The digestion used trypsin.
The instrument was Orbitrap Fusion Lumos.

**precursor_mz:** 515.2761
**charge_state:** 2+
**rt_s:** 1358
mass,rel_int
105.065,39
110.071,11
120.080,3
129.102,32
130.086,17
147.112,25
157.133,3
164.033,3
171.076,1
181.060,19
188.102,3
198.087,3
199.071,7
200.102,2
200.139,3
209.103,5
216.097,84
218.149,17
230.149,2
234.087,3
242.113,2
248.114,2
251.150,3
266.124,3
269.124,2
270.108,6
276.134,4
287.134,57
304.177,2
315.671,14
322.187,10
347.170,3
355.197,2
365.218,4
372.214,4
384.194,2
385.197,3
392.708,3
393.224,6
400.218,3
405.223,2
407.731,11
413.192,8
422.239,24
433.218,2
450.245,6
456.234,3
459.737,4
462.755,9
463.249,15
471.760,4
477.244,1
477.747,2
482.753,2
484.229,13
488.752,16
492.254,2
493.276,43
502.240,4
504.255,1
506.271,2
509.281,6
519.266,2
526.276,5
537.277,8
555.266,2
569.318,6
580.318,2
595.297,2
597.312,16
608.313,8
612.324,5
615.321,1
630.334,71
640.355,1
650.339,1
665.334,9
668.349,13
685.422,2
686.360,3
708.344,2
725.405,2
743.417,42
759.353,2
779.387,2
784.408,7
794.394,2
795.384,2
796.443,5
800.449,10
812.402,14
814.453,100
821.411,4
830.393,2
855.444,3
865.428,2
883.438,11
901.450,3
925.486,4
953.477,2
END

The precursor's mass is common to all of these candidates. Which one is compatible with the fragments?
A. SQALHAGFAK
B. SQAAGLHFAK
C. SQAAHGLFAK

A. Compare the matched b and y ions: 20 for A, 13 for B and 13 for C.

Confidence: almost certain
Explained peaks:
814.453	y8
216.097	b2
630.334	y6
287.134	b3
493.276	y5
743.417	y7
129.102	y1-H2O
147.112	y1
422.239	y4
218.149	y2
130.086	y1-NH3
463.249	y9-NH3²⁺
315.671	y6²⁺
812.402	b8
110.071	imm(H)
407.731	y8²⁺
883.438	b9
322.187	int ALH
665.334	b7
608.313	b6
413.192	int HAGF
537.277	b5
784.408	a8
199.071	b2-NH3
450.245	int QALH
509.281	a5
393.224	int ALHA
270.108	b3-NH3
209.103	int HA
925.486	y9-NH3
372.214	y7²⁺
365.218	y3
276.134	int AGF
471.760	y9²⁺
188.102	a2
198.087	b2-H2O
120.080	imm(F)
251.150	int LH
200.139	y2-H2O
855.444	a9
400.218	b4
266.124	int HAG
347.170	int AGFA
506.271	precursor-H2O²⁺
580.318	a6
433.218	b9-H2O²⁺
865.428	b9-H2O
795.384	b8-NH3
200.102	int QA
794.394	b8-H2O
269.124	b3-H2O
519.266	b5-H2O